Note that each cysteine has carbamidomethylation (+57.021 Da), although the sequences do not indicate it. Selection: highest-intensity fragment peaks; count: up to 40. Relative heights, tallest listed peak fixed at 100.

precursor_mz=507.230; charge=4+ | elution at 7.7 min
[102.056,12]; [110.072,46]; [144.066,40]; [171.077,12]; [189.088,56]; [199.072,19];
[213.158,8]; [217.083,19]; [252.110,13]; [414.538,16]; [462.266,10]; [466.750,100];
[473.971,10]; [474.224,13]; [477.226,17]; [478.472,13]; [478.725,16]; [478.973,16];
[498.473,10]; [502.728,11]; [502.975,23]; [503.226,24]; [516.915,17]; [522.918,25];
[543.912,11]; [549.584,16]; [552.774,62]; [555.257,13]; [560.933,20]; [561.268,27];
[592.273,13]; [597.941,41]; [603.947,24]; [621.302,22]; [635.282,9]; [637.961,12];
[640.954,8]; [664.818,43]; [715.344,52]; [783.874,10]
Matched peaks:
  102.056 immonium E
  110.072 immonium H
  189.088 a2
  199.072 b2-H2O
  217.083 b2
  252.110 internal NH
  414.538 y11^3+
  462.266 y4
  466.750 y8^2+
  478.472 y17^4+
  478.725 y17^4+ isotope
  478.973 y17^4+ 2nd isotope
  502.728 precursor-H2O^4+
  502.975 precursor-NH3^4+
  503.226 precursor-NH3^4+ isotope
  522.918 y14^3+
  552.774 y10^2+
  560.933 y15^3+
  561.268 y15^3+ isotope
  603.947 y16^3+
  621.302 y11^2+
  664.818 y12^2+
  715.344 y13^2+
  783.874 y14^2+
Ranked matches:
* DTENHTSHGDGRQEVTSR - 99%
Backbone bonds with an ion: 10 of 17 | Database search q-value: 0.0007 | Taxon: Homo sapiens

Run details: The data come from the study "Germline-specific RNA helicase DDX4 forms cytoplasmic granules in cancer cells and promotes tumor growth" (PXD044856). The sample was sourced from Homo sapiens. Recorded for this sample: treatment: anti-DDX4 immunoprecipitation; extract: immunoprecipitate. The protease here was trypsin. These are HCD spectra acquired on LTQ Orbitrap Elite.